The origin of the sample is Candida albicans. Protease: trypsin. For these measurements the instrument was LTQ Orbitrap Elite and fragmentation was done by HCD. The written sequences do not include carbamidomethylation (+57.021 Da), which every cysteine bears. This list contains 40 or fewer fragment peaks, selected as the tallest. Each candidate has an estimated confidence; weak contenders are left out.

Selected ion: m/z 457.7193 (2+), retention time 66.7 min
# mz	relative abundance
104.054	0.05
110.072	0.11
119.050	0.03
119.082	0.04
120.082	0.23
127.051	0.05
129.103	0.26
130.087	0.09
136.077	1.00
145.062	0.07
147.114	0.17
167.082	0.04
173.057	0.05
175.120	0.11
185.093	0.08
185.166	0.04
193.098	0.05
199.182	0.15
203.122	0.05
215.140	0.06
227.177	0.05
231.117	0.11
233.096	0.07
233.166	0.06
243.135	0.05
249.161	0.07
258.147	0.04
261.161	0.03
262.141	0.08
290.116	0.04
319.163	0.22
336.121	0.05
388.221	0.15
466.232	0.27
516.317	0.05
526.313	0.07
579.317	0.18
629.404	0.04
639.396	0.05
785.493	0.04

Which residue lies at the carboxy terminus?
Lysine (K)

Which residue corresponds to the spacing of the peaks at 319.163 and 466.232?
Taking the difference yields 147.069, in agreement with phenylalanine (F), residue mass 147.068.

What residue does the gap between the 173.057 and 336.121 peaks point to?
They sit 163.064 apart, and that matches tyrosine (Y) (residue mass 163.063).

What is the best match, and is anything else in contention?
{"DGYLFGDK": "firm, 99%"}

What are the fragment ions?
imm F 120.082, y1-H2O 129.103, y1-NH3 130.087, imm Y 136.077, a2 145.062, y1 147.114, b2 173.057, internal LF-CO 233.166, internal LF 261.161, y2 262.141, y3 319.163, b3 336.121, y4 466.232, y5 579.317
Apparently also in the isolation window: LLEMTGVIKPGSK, charge 3, m/z 458.27; its peaks: b2 227.177, y4 388.221, y5 516.317, y6 629.404, y8 785.493